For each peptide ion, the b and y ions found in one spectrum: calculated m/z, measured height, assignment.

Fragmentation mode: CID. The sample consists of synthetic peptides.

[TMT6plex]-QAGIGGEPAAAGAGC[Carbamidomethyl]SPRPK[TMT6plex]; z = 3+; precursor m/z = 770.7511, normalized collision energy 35
```text
MZ 358.229 INT 29 = b1
MZ 363.745 INT 4 = y4²⁺
MZ 376.276 INT 4 = y1
MZ 407.261 INT 5 = y5²⁺
MZ 429.266 INT 18 = b2
MZ 473.328 INT 21 = y2
MZ 486.287 INT 31 = b3
MZ 487.276 INT 9 = y6²⁺
MZ 515.787 INT 6 = y7²⁺
MZ 551.305 INT 6 = y8²⁺
MZ 579.816 INT 18 = y9²⁺
MZ 599.371 INT 46 = b4
MZ 615.335 INT 18 = y10²⁺
MZ 629.430 INT 1 = y3
MZ 650.853 INT 17 = y11²⁺
MZ 656.393 INT 20 = b5
MZ 686.372 INT 5 = y12²⁺
MZ 713.414 INT 15 = b6
MZ 726.482 INT 21 = y4
MZ 734.898 INT 100 = y13²⁺
MZ 799.420 INT 8 = y14²⁺
MZ 813.514 INT 9 = y5
MZ 827.930 INT 17 = y15²⁺
MZ 842.457 INT 96 = b7
MZ 856.441 INT 79 = y16²⁺
MZ 912.983 INT 7 = y17²⁺
MZ 919.462 INT 12 = b18²⁺
MZ 939.510 INT 2 = b8
MZ 941.494 INT 49 = y18²⁺
MZ 973.545 INT 6 = y6
MZ 977.012 INT 66 = y19²⁺
MZ 1010.547 INT 9 = b9
MZ 1030.567 INT 23 = y7
MZ 1081.584 INT 11 = b10
MZ 1101.604 INT 7 = y8
MZ 1152.621 INT 6 = b11
MZ 1158.625 INT 27 = y9
MZ 1209.642 INT 3 = b12
MZ 1229.662 INT 18 = y10
MZ 1280.680 INT 3 = b13
MZ 1300.699 INT 8 = y11
MZ 1337.701 INT 2 = b14
MZ 1371.736 INT 2 = y12
MZ 1468.789 INT 15 = y13
MZ 1497.732 INT 1 = b15
MZ 1584.764 INT 1 = b16
MZ 1711.875 INT 2 = y16
```

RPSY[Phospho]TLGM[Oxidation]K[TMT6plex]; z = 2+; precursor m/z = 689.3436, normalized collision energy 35
```text
MZ 254.161 INT 100 = b2
MZ 341.193 INT 4 = b3
MZ 343.139 INT 6 = b5²⁺
MZ 376.276 INT 79 = y1
MZ 397.736 INT 7 = y5²⁺
MZ 399.681 INT 7 = b6²⁺
MZ 428.192 INT 5 = b7²⁺
MZ 501.709 INT 9 = b8²⁺
MZ 519.251 INT 8 = y6²⁺
MZ 523.311 INT 9 = y2
MZ 562.767 INT 42 = y7²⁺
MZ 580.333 INT 18 = y3
MZ 584.223 INT 20 = b4
MZ 611.293 INT 27 = y8²⁺
MZ 693.417 INT 1 = y4
MZ 794.464 INT 6 = y5
MZ 798.355 INT 6 = b6
MZ 855.376 INT 8 = b7
MZ 1002.411 INT 14 = b8
MZ 1037.494 INT 11 = y6
MZ 1124.526 INT 72 = y7
MZ 1221.579 INT 21 = y8
```

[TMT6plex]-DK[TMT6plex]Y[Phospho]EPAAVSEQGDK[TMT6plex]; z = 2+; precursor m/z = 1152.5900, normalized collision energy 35
```text
MZ 345.197 INT 6 = b1
MZ 376.276 INT 45 = y1
MZ 491.303 INT 3 = y2
MZ 548.324 INT 12 = y3
MZ 676.383 INT 12 = y4
MZ 702.455 INT 5 = b2
MZ 706.865 INT 3 = b8²⁺
MZ 805.425 INT 9 = y5
MZ 878.932 INT 4 = b11²⁺
MZ 892.457 INT 47 = y6
MZ 907.442 INT 3 = b12²⁺
MZ 945.485 INT 7 = b3
MZ 964.956 INT 18 = b13²⁺
MZ 980.495 INT 100 = y13²⁺
MZ 991.526 INT 19 = y7
MZ 1062.563 INT 24 = y8
MZ 1074.527 INT 76 = b4
MZ 1133.600 INT 2 = y9
MZ 1230.653 INT 59 = y10
MZ 1242.617 INT 22 = b6
MZ 1313.654 INT 15 = b7
MZ 1359.695 INT 6 = y11
MZ 1412.723 INT 29 = b8
MZ 1499.755 INT 4 = b9
MZ 1602.725 INT 2 = y12
MZ 1628.797 INT 11 = b10
MZ 1756.856 INT 11 = b11
MZ 1813.877 INT 2 = b12
MZ 1928.904 INT 52 = b13
MZ 1959.983 INT 6 = y13
```